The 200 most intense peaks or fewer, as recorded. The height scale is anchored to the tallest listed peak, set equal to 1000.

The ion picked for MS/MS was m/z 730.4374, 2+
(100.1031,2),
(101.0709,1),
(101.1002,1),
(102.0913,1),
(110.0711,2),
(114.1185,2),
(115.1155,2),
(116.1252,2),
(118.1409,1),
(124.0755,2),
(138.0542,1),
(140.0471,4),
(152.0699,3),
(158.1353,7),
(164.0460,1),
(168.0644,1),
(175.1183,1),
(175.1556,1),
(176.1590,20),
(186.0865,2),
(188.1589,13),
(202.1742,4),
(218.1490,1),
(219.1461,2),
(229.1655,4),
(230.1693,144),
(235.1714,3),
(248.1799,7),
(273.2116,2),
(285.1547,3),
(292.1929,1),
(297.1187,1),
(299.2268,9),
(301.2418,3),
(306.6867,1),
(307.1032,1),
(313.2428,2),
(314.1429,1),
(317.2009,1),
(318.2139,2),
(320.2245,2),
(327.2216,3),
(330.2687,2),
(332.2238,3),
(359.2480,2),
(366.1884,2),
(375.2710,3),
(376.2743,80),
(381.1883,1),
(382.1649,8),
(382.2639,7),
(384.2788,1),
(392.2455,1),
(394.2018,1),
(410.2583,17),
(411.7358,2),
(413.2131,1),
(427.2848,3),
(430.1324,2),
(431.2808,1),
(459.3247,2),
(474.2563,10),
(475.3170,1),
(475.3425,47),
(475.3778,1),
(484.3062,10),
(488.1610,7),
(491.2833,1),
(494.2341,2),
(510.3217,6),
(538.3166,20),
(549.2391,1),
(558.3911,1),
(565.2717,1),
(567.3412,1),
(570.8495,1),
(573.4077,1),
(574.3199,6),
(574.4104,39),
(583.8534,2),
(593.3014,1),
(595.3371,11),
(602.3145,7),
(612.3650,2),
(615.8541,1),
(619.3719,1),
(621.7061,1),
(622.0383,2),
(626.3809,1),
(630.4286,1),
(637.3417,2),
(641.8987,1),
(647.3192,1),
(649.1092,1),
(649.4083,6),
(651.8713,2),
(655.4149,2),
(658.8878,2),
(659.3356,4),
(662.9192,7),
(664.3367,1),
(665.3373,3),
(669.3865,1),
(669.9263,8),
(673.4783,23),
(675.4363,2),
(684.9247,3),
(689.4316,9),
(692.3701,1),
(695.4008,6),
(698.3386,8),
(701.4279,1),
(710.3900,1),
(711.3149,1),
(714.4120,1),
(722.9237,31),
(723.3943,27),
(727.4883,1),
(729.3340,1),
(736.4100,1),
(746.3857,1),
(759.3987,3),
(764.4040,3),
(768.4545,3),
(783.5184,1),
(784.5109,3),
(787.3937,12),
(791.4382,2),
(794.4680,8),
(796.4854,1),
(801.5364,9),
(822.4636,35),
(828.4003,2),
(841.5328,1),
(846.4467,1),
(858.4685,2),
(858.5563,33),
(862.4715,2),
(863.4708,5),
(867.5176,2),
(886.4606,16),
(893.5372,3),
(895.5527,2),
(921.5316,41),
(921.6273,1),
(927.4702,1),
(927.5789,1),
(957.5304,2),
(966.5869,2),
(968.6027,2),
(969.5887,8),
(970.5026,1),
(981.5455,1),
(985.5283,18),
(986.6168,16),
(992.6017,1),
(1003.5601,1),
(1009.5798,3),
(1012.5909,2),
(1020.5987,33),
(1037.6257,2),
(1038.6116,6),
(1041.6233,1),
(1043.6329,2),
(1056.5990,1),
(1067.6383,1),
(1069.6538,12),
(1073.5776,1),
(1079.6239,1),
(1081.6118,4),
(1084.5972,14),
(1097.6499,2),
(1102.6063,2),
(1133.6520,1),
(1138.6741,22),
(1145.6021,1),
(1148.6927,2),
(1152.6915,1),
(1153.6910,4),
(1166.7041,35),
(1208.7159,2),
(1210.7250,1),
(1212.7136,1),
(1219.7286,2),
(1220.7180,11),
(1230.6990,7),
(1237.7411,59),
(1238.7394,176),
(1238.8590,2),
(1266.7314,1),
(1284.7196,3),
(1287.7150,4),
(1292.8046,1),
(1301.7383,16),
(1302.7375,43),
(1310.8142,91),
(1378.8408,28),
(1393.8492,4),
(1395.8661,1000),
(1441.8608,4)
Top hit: [+229.1629]-PM[+15.9949]QGQVVVK[+229.1629]
How sure: more likely than not, 70%
Could also be: [+229.1629]-P[+15.9949]MQGQVVVK[+229.1629] [less likely, 20%]
These differ only in where the modification sits.
From protein: Enoyl reductase (ER) domain-containing protein (NEMVEDRAFT_v1g86996, A7RMP3)
Organism: Nematostella vectensis
Neutral mass: 1458.860 Da
Annotation, assuming the first: 376.2743 = y1, 475.3425 = y2, 574.4104 = y3, 673.4783 = y4, 801.5364 = y5, 858.5563 = y6, 986.6168 = y7, 1133.6520 = y8, 327.2216 = b1, 474.2563 = b2, 602.3145 = b3, 659.3356 = b4, 787.3937 = b5, 886.4606 = b6, 985.5283 = b7, 1084.5972 = b8, 359.2480 = y1-NH3, 784.5109 = y5-NH3, 841.5328 = y6-NH3, 969.5887 = y7-NH3, 1069.6538 = y8-CH4SO, 410.2583 = b2-CH4SO, 538.3166 = b3-CH4SO, 595.3371 = b4-CH4SO, 723.3943 = b5-CH4SO, 822.4636 = b6-CH4SO, 921.5316 = b7-CH4SO, 1020.5987 = b8-CH4SO, 299.2268 = a1, 574.3199 = a3, 759.3987 = a5, 858.4685 = a6, 957.5304 = a7, 1056.5990 = a8, 101.0709 = immonium Q, 230.1693 = whole tag

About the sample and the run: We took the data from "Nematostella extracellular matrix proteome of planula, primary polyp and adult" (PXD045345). Organism(s): Nematostella vectensis. enzyme=trypsin. Analysis was carried out on Q Exactive.